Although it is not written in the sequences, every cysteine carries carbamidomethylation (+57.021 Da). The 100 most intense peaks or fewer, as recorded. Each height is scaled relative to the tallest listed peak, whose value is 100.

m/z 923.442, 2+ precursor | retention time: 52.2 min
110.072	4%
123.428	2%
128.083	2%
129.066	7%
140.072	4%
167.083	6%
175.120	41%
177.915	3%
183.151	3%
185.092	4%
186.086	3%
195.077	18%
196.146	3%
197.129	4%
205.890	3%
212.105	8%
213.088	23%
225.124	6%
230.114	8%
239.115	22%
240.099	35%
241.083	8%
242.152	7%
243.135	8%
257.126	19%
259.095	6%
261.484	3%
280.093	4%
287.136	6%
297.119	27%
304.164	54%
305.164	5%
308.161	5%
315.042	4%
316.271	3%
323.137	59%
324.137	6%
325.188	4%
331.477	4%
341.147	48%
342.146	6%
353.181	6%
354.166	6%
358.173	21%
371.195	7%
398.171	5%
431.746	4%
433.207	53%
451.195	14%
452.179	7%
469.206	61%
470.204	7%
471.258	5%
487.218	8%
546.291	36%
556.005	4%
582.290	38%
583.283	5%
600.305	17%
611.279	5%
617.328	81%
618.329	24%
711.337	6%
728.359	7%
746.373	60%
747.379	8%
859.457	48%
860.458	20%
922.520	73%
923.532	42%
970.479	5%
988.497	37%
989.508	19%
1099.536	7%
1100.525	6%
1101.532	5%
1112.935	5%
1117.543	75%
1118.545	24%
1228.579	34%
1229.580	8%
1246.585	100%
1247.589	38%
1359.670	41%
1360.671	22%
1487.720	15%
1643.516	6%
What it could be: {"ETQQLEEELEALEER": "99%"}
PTMs: none; Elemental formula: C76H124N20O33; Monoisotopic mass: 1844.8640 Da; Share of listed intensity explained: 73%; Species: Homo sapiens
Peak identities: y1 +R 175.120, y2 +E 304.164, y3 +E 433.207, y4 +L 546.291, y5 +A 617.328, y6 +E 746.373, y7 +L 859.457, y8 +E 988.497, y9 +E 1117.543, y10 +E 1246.585, y11 +L 1359.670, y12 +Q 1487.720, b4 487.218, b5 +L 600.305, b9 1100.525, y2-NH3 287.136, y6-H2O 728.359, y8-H2O 970.479, y9-H2O 1099.536, y10-H2O 1228.579, b2-H2O 213.088, b3-H2O 341.147, b4-H2O 469.206, b5-H2O 582.290, b6-H2O 711.337, int. TQ-H2O 212.105, int. LE-H2O 225.124, int. TQ 230.114, int. EE-H2O 241.083, int. QL 242.152, int. LE 243.135, int. QQ 257.126, int. EE 259.095, int. QLE-H2O 353.181, int. TQQ 358.173, int. QLE 371.195, int. TQQL 471.258, y2 13C 305.164, y5 13C 618.329, y6 13C 747.379, y7 13C 860.458, y8 13C 989.508, b9 13C 1101.532, y9 13C 1118.545, y10-H2O 13C 1229.580, y10 13C 1247.589, y11 13C 1360.671

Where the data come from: Source organism: Homo sapiens. Which fragmentation method? HCD.